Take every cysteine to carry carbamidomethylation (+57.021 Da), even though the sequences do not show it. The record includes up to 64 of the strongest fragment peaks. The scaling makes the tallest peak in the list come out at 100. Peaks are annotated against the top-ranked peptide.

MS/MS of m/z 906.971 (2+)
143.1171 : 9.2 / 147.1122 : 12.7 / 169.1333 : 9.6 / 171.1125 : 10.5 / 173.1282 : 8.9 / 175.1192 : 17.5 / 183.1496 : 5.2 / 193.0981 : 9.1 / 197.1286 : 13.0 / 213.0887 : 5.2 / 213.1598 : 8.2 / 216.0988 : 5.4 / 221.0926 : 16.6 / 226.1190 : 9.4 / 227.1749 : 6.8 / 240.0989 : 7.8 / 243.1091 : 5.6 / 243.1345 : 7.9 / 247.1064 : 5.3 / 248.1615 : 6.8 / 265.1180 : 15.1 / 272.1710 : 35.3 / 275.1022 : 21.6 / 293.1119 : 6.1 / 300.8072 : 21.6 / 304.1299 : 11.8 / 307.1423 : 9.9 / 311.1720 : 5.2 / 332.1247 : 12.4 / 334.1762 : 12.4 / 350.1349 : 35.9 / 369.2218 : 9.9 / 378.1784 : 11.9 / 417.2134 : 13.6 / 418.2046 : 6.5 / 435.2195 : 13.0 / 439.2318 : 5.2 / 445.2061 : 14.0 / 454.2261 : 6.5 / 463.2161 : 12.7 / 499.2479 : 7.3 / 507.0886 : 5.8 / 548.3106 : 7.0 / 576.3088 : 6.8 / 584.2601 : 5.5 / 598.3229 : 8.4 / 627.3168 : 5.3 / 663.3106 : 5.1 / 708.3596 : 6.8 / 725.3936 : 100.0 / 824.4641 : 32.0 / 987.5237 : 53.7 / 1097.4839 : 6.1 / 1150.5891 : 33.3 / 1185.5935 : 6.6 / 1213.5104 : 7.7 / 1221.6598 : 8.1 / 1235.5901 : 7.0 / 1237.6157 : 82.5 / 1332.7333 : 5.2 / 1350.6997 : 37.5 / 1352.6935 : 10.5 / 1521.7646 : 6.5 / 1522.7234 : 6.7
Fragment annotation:
- 175.1192: y1 +R
- 272.1710: y2 +P
- 725.3936: y6
- 824.4641: y7 +V
- 987.5237: y8 +Y
- 1150.5891: y9 +Y
- 1237.6157: y10 +S
- 1350.6997: y11 +L
- 293.1119: b2 +EY
- 350.1349: b3 +G
- 463.2161: b4 +L
- 576.3088: b5 +L
- 1185.5935: b10
- 708.3596: y6-NH3
- 275.1022: b2-H2O
- 332.1247: b3-H2O
- 445.2061: b4-H2O
- 265.1180: a2
- 548.3106: a5
- 143.1171: int GL-CO
- 169.1333: int VP-CO
- 171.1125: int GL
- 193.0981: int YG-CO
- 197.1286: int VP
- 221.0926: int YG
- 226.1190: int PQ
- 227.1749: int LL
- 334.1762: int YGL
- 454.2261: int PQVE
Match: EYGLLSYYVPQVEPR (prob. 90%)
Modified residues: none | Calculated monoisotopic mass: 1811.9094 Da | Bonds covered: 11 of 14 | Protein: Small ribosomal subunit protein mS40 (Mrps18b, F6Q5K7) | Taxon: Rattus norvegicus | Order not shown by the fragments: E1-Y2, Q11-E13

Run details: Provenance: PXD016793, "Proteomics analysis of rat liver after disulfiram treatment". Taxon: Rattus norvegicus. Experimental condition: strain: Sprague-Dawley; material: liver; treatment: disulfiram; dose: 100 mg/kg body weight; medium: standard diet; time: 12 weeks. The protease here was trypsin. Acquisition: HCD on Q Exactive.